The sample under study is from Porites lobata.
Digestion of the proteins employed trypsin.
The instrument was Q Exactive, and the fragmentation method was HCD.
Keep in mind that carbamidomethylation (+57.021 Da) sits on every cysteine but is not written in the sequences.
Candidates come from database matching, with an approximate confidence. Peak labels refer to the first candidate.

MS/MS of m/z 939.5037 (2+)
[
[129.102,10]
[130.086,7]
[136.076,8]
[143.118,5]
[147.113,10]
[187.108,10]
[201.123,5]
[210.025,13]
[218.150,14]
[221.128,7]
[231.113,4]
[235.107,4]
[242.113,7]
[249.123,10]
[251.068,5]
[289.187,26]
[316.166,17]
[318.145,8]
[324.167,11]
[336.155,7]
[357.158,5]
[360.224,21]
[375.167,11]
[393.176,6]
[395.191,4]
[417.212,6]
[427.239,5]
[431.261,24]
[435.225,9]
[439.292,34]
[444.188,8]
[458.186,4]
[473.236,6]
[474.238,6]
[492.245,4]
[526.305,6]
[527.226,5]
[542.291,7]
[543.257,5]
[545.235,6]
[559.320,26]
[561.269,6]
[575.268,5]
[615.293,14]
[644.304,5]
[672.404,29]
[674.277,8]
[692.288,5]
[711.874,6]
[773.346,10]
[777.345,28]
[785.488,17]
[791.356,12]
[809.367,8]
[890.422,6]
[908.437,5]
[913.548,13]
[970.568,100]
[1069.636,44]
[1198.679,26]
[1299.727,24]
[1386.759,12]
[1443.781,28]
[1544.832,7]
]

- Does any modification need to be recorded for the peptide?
  Negative.

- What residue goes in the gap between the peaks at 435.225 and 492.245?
  The gap is 57.020, which matches glycine (G), residue mass 57.021.

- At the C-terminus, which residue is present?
  Lysine [K].

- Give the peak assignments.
  y1 +K = 147.113, y2 +A = 218.150, y3 +A = 289.187, y4 +A = 360.224, y5 +A = 431.261, y6 +Q = 559.320, y7 +I = 672.404, y8 +I = 785.488, y9 +Q = 913.548, y10 +G = 970.568, y11 +V = 1069.636, y12 +E = 1198.679, y13 +T = 1299.727, y14 +S = 1386.759, y15 +G = 1443.781, y16 +T = 1544.832, b2 +VS = 187.108, b4 +FT = 435.225, b5 +G = 492.245, b8 +STE = 809.367, b9 +V = 908.437, y1-H2O = 129.102, y1-NH3 = 130.086, y2-NH3 = 201.123, y6-NH3 = 542.291, b3-H2O = 316.166, b4-H2O = 417.212, b5-H2O = 474.238, b6-H2O = 561.269, b8-H2O = 791.356, b9-H2O = 890.422, int(FT-CO) = 221.128, int(FT-H2O) = 231.113, int(SF) = 235.107, int(FT) = 249.123, int(SFT-H2O) = 318.145, int(SFT) = 336.155, int(SFTG) = 393.176

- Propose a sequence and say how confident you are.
  VSFTGSTEVGQIIQAAAAK
Certainty: firm, 99%

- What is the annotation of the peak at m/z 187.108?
  m/z: 187.108 | Ion: b2 | Description: the first 2 residues (VS), charge 1+

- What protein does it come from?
  Aldehyde dehydrogenase domain-containing protein (PLOB_00020019, A0ABN8RKQ5), residues 753 to 771.